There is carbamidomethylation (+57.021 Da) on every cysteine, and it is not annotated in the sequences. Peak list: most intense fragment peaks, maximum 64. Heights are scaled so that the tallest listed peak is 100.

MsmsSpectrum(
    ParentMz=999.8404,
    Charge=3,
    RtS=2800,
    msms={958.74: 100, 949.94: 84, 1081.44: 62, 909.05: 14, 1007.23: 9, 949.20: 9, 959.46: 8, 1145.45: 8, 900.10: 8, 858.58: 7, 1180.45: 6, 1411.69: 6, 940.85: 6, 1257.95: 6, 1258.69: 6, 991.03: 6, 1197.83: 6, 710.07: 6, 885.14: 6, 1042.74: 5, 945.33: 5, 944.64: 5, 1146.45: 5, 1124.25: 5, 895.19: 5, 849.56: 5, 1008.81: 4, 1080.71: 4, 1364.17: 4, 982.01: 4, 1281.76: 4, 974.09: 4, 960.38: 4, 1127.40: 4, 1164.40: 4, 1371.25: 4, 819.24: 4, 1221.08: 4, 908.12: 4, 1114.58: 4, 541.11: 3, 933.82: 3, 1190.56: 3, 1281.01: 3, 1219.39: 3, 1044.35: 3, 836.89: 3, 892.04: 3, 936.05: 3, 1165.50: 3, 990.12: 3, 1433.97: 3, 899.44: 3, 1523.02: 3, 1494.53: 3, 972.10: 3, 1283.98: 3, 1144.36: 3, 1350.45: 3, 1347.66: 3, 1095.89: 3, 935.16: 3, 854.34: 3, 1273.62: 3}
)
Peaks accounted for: no ion series assigned
Call: unassigned
Precursor neutral mass: 2996.499 Da

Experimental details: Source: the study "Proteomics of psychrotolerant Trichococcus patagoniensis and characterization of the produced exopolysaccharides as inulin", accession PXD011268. The sample under study is from Trichococcus patagoniensis. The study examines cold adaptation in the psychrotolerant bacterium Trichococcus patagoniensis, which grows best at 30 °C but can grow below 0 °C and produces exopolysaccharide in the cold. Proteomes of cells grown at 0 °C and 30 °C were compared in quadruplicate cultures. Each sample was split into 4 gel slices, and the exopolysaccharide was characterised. Recorded for this sample: strain: DSM 18806T; material: cells; treatment: growth at 0 °C; extract: French press lysate, in-gel tryptic digest; fraction: gel slice b. The sample was digested using trypsin. Run on LTQ Orbitrap, fragmented with CID. Low-resolution MS/MS; allow 0.5 m/z on fragment masses.